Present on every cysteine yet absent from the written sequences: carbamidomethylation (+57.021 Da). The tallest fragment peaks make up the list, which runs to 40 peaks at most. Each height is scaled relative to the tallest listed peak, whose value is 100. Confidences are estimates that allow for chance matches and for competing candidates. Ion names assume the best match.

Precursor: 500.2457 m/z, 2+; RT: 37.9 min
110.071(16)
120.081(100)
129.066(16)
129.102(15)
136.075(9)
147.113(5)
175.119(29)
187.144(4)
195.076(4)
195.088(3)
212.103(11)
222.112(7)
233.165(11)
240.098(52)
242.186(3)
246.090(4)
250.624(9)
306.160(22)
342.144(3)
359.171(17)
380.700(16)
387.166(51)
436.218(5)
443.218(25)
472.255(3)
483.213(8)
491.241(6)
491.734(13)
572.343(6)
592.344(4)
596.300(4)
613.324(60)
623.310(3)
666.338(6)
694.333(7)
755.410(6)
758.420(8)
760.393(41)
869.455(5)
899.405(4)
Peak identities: 175.119 y(1)+ +R; 306.160 y(2)+ +M; 443.218 y(3)+ +H; 250.624 y(4)++ +G; 613.324 y(5)+ +L; 760.393 y(6)+ +F; 380.700 y(6)++; 240.098 b(2)+ +(-17.03)-QQ; 387.166 b(3)+ +F; 694.333 b(6)+ +LGH; 483.213 y(4)-NH3+; 596.300 y(5)-NH3+; 436.218 y(7)-NH3++; 212.103 a(2)+; 359.171 a(3)+; 666.338 a(6)+; 491.241 precursor-H2O++; 491.734 precursor-NH3++; 195.088 internal-GH; 110.071 H immonium; 120.081 F immonium
Putative peptide: (-17.03)-QQFLGHMR
Reliability: 99%
Runners-up: -
PTMs: cyclisation to pyroglutamate on the N-terminus
Formula: C44H66N14O11S
Theoretical neutral mass: 998.4756 Da
Mass error: +1.2 ppm
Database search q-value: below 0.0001
From protein: Aspartyl/asparaginyl beta-hydroxylase (Asph, Q8BSY0)
Protein's organism: Mus musculus
Neutral mass: 998.477 Da

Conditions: Species: Mus musculus. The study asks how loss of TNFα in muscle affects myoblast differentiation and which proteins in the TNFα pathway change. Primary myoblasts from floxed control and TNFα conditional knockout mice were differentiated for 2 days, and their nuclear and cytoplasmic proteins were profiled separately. The enzyme used for digestion was trypsin. Recorded with HCD fragmentation (instrument: Orbitrap Exploris 480).